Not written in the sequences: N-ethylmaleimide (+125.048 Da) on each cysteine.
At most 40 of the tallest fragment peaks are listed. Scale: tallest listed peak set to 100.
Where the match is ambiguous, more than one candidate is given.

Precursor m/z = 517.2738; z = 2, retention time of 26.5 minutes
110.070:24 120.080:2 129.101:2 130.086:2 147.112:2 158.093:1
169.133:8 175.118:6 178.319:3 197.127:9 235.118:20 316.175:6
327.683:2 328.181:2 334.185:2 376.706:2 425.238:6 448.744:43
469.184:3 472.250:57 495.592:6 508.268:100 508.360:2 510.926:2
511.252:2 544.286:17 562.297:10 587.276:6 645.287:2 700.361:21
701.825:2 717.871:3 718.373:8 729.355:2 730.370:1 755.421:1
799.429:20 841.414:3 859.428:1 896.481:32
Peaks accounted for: {"y1": 175.118, "y4": 472.250, "y5": 587.276, "y6": 700.361, "y7": 799.429, "y8": 896.481, "y8^2": 448.744, "b2": 235.118, "b3": 334.185, "b5": 562.297, "b8": 859.428, "y1-NH3": 158.093, "b3-H2O": 316.175, "b5-H2O": 544.286, "b8-H2O": 841.414, "precursor-H2O^2": 508.268, "int(PV-CO)": 169.133, "int(PV)": 197.127, "int(PVLD)": 425.238, "H immonium": 110.070}
Peptide: HPVLDPAER - high
Monoisotopic mass: 1032.5352 Da
Error: -2.1 ppm
Backbone bonds with an ion: 6 of 8
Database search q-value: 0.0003
Taxon: Rhodotorula toruloides
Observed mass: 1032.533 Da

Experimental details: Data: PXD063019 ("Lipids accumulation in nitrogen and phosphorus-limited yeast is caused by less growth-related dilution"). The study's record names Yarrowia lipolytica and Rhodotorula toruloides. Recorded for this sample: strain: IFO0880; material: cells; method: label-free data-dependent acquisition, Orbitrap Fusion Lumos. Proteolysis: trypsin. Fragmentation = HCD.